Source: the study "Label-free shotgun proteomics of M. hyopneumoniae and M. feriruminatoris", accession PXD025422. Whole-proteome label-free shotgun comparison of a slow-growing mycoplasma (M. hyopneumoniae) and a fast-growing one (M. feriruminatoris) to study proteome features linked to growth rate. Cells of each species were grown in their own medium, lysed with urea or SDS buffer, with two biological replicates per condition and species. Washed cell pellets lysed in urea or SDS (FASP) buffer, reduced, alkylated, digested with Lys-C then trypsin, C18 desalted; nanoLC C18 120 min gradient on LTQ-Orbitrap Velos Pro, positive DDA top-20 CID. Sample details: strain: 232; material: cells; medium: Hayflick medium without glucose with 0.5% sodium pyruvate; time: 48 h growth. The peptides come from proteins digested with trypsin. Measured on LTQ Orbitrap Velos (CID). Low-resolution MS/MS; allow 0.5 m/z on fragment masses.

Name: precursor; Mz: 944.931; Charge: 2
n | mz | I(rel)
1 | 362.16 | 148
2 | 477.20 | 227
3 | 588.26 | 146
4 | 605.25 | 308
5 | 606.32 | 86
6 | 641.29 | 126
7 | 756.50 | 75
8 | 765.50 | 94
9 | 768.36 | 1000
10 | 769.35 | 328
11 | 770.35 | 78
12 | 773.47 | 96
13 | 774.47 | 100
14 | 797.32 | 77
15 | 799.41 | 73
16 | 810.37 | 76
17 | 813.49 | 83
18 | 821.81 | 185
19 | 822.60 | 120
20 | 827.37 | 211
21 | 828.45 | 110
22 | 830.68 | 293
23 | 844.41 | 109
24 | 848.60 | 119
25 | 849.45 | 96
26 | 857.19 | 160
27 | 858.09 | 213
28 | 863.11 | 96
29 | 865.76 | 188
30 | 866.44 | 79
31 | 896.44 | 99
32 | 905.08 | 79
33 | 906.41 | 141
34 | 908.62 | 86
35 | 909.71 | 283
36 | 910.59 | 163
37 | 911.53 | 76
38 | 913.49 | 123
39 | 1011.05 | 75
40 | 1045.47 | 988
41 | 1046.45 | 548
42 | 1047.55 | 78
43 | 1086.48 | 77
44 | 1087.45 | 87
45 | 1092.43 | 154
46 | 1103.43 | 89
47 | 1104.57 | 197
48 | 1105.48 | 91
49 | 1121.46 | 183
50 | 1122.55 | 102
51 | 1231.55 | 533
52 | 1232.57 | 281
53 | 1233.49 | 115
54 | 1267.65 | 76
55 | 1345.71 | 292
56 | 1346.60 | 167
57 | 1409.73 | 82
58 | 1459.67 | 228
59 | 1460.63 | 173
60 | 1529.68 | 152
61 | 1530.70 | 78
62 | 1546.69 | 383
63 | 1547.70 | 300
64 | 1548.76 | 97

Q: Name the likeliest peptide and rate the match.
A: SAALSNNWNYYQDSGAK
Confidence: 99%

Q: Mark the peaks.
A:
362.16	y(4)
477.20	y(5)
588.26	y(6)-NH3
605.25	y(6)
606.32	y(6) 13C
641.29	b(7)-NH3
768.36	y(7)
769.35	y(7) 13C
827.37	b(8)-NH3
828.45	b(8)-NH3 13C
830.68	y(14)^2
844.41	b(8)
1045.47	y(9)
1046.45	y(9) 13C
1103.43	b(10)-H2O
1104.57	b(10)-NH3
1105.48	b(10)-NH3 13C
1121.46	b(10)
1122.55	b(10) 13C
1231.55	y(10)
1232.57	y(10) 13C
1267.65	b(11)-NH3
1345.71	y(11)
1346.60	y(11) 13C
1459.67	y(12)
1460.63	y(12) 13C
1529.68	y(13)-NH3
1530.70	y(13)-NH3 13C
1546.69	y(13)
1547.70	y(13) 13C